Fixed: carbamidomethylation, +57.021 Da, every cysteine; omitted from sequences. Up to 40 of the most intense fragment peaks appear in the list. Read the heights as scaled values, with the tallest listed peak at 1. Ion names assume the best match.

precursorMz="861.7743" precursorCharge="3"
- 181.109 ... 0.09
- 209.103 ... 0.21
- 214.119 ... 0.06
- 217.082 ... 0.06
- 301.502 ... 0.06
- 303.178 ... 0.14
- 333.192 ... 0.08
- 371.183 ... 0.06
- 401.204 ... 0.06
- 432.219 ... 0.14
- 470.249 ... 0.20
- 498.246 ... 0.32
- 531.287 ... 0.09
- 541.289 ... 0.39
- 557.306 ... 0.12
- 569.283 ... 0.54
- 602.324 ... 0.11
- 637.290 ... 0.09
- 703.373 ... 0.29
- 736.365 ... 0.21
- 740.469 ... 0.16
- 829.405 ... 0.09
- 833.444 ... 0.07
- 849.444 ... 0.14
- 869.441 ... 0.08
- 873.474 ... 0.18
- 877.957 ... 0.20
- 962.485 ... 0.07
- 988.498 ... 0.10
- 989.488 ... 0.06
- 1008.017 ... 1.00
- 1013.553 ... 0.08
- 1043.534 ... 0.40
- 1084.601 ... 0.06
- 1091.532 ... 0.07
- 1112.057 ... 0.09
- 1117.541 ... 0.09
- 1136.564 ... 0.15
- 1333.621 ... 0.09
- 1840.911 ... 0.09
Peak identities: 557.306 is y5+, 833.444 is y7+, 962.485 is y8+, 1091.532 is y9+, 877.957 is y15++, 1008.017 is y17++, 1043.534 is y18++, 1112.057 is y19++, 214.119 is b3+, 498.246 is b5+, 569.283 is b6+, 829.405 is b8+, 869.441 is y15-NH3++, 470.249 is a5+, 541.289 is a6+, 181.109 is HA-CO internal, 209.103 is HA internal
Top hit: VGGFHAPYPPARLEEEYLPGLDR
Posterior probability: 0.90
Modified residues: none
Chemical formula: C119H175N31O34
Theoretical neutral mass: 2582.2918 Da
Mass error: +3.6 ppm
Matched intensity: 61%
From protein: 3-methyl-2-oxobutanoate dehydrogenase (2-methylpropanoyl-transferring) (OGH68_18970, A0ABY6I8M9)
Position in protein: 293-315
Taxon: Streptomyces peucetius

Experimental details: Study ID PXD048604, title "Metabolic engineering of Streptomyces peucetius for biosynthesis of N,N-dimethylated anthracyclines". This sample is of Streptomyces peucetius subsp. caesius origin. The proteins underwent trypsin digestion. Instrument: Q Exactive HF; fragmentation: HCD.